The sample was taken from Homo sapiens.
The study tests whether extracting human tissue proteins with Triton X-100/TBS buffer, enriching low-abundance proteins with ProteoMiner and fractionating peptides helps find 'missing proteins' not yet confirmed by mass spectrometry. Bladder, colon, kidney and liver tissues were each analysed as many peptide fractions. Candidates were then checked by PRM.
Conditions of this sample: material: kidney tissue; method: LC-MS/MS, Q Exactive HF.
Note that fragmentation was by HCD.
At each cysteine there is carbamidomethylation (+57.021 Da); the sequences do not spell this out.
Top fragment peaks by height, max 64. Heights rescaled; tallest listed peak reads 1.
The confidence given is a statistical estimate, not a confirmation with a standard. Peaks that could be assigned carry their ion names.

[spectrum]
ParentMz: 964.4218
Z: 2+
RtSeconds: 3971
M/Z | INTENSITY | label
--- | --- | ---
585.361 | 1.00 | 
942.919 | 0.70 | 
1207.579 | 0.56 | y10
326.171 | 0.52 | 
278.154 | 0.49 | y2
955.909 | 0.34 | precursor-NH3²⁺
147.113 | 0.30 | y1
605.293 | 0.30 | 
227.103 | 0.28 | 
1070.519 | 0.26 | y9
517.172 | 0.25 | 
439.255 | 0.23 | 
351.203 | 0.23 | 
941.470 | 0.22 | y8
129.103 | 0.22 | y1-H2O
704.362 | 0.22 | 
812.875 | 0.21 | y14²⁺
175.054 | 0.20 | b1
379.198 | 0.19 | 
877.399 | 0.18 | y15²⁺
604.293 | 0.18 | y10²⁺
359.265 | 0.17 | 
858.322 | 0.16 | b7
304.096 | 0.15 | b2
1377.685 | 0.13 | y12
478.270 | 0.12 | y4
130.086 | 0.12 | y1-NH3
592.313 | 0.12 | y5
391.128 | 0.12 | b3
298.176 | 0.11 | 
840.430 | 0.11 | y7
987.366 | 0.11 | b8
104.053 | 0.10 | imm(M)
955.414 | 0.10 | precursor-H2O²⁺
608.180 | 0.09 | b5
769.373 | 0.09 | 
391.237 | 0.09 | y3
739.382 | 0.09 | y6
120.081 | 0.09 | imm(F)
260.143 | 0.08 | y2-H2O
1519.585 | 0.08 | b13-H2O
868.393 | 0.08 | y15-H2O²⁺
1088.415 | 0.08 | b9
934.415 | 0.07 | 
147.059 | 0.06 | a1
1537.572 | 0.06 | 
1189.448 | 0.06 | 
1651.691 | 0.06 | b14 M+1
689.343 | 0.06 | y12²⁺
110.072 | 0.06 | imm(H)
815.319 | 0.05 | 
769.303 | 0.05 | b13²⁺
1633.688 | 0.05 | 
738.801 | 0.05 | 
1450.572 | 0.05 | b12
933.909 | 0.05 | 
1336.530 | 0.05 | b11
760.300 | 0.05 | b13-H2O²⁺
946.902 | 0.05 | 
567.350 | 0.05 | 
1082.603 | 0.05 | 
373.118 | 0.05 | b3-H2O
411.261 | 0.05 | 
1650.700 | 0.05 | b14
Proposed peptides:
1. [Carbamyl]-MESCGIHETTFNSIMK [very high]
Modifications: carbamylation on the N-terminus
Molecular formula: C79H126N22O28S3
Precursor error: +0.9 ppm
Intensity explained: 54%
Measured neutral mass: 1926.829 Da